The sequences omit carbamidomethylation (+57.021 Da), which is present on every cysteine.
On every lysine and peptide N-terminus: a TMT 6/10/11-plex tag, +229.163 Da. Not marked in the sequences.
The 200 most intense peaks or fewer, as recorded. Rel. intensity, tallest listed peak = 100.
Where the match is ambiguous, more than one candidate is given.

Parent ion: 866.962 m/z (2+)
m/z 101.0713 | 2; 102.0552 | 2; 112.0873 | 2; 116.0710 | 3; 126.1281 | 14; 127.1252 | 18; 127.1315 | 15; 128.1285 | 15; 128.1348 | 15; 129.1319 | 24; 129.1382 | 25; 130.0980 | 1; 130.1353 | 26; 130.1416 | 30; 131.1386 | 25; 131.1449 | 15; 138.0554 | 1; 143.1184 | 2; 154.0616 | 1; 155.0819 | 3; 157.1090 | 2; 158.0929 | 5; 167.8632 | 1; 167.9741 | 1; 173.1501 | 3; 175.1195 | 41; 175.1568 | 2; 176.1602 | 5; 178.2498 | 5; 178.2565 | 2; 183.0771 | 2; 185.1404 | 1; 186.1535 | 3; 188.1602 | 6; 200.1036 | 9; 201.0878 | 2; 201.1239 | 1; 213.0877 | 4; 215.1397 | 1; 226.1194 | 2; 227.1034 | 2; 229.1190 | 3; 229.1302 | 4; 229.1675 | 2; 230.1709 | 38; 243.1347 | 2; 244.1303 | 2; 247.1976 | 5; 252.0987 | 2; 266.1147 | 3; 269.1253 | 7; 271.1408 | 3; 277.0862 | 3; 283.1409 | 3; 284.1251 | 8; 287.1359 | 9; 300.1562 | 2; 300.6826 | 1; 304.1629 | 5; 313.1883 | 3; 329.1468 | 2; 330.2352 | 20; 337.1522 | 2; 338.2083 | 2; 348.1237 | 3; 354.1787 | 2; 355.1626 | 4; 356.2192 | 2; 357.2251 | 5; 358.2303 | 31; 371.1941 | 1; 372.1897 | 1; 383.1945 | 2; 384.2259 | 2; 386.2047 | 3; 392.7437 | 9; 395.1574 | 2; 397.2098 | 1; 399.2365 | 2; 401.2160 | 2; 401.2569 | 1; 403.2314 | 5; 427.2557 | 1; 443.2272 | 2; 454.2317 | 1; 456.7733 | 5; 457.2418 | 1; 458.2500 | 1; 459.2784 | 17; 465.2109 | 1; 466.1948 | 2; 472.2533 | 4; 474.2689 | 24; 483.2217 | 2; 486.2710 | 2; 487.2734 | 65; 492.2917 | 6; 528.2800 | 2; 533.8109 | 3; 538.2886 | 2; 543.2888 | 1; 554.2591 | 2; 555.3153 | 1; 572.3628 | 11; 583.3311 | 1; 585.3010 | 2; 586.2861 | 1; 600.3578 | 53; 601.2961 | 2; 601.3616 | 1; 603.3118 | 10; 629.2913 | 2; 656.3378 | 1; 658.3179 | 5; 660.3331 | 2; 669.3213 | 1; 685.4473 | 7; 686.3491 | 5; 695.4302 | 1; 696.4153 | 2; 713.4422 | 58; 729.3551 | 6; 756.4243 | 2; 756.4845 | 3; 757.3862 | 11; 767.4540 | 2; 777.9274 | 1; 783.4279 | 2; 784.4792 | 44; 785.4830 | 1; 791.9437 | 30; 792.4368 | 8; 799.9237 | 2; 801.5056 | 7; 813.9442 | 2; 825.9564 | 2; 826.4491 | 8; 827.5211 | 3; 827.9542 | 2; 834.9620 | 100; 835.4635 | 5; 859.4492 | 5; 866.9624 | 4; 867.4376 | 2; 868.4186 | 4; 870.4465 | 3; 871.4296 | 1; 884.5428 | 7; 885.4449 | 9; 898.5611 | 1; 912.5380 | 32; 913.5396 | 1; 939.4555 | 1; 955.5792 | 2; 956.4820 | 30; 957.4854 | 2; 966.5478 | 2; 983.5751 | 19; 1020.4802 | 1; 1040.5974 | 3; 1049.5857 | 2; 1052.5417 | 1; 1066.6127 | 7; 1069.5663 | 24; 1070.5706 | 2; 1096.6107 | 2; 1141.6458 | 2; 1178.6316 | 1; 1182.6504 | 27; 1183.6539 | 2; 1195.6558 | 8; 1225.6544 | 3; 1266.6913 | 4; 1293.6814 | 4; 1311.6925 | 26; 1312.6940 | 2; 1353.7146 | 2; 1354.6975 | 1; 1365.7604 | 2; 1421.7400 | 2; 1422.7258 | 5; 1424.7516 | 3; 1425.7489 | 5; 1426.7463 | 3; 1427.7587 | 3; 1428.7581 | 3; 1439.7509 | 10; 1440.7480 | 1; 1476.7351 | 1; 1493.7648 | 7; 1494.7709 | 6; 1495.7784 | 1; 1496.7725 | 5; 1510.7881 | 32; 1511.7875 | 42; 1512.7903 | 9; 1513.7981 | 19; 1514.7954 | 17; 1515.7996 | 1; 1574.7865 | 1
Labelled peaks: 175.1195 (y1); 304.1629 (y2); 403.2314 (y3); 474.2689 (y4); 603.3118 (y5); 1020.4802 (y9); 358.2303 (b1); 487.2734 (b2); 600.3578 (b3); 713.4422 (b4); 784.4792 (b5); 912.5380 (b6); 983.5751 (b7); 157.1090 (y1-H2O); 158.0929 (y1-NH3); 287.1359 (y2-NH3); 386.2047 (y3-NH3); 457.2418 (y4-NH3); 585.3010 (y5-H2O); 586.2861 (y5-NH3); 686.3491 (y6-CH4SO); 757.3862 (y7-CH4SO); 885.4449 (y8-CH4SO); 956.4820 (y9-CH4SO); 1069.5663 (y10-CH4SO); 1182.6504 (y11-CH4SO); 1311.6925 (y12-CH4SO); 583.3311 (b3-NH3); 695.4302 (b4-H2O); 696.4153 (b4-NH3); 767.4540 (b5-NH3); 966.5478 (b7-NH3); 1066.6127 (b8-CH4SO); 1195.6558 (b9-CH4SO); 1266.6913 (b10-CH4SO); 1365.7604 (b11-CH4SO); 330.2352 (a1); 459.2784 (a2); 572.3628 (a3); 685.4473 (a4); 756.4845 (a5); 884.5428 (a6); 955.5792 (a7); 834.9620 (prec-CH4SO^2+); 866.9624 (prec^2+); 183.0771 (internal-EA-H2O); 200.1036 (internal-AQ); 201.0878 (internal-EA); 201.1239 (internal-VE-CO); 215.1397 (internal-EL-CO); 229.1190 (internal-VE); 243.1347 (internal-EL); 271.1408 (internal-AQA); 277.0862 (internal-M(+15.99)E); 300.1562 (internal-EAV); 313.1883 (internal-LAQ); 338.2083 (internal-ELL-H2O); 348.1237 (internal-AM(+15.99)E); 356.2192 (internal-ELL); 384.2259 (internal-LAQA); 427.2557 (internal-ELLA); 101.0713 (imm(Q)); 102.0552 (imm(E)); 112.0873 (imm(R-NH3)); 230.1709 (cleaved tag); 126.1281 (tag reporter); 127.1252 (tag reporter); 127.1315 (tag reporter); 128.1285 (tag reporter); 128.1348 (tag reporter); 129.1319 (tag reporter); 129.1382 (tag reporter); 130.1353 (tag reporter); 130.1416 (tag reporter); 131.1386 (tag reporter); 131.1449 (tag reporter); 601.3616 (b3 iso1); 785.4830 (b5 iso1); 835.4635 (prec-CH4SO^2+ iso1); 913.5396 (b6 iso1); 957.4854 (y9-CH4SO iso1); 1070.5706 (y10-CH4SO iso1); 1183.6539 (y11-CH4SO iso1); 1312.6940 (y12-CH4SO iso1)
Ranked matches:
  QELLAQAM(+15.99)EAVER	confident
Modifications: oxidation on M8 | Elemental formula: C70[13C]4H126N19[15N]O25S | Calculated monoisotopic mass: 1731.9028 Da | Cleavages seen: 12 of 12 | From protein: 4Fe-4S ferredoxin-type domain-containing protein (Dhaf_2910, B8FYL0) | Residues: 65-77 | Protein's organism: Desulfitobacterium hafniense | Observed mass: 1731.909 Da

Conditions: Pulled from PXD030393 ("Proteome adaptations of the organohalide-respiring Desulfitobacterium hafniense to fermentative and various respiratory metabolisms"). The sample was sourced from Desulfitobacterium hafniense DCB-2. Conditions of this sample: strain: DCB-2; material: cells; extract: OFF-Gel peptide fraction; fraction: 01. Proteins were cut into peptides with trypsin. Data were collected with HCD fragmentation on Orbitrap Fusion Lumos.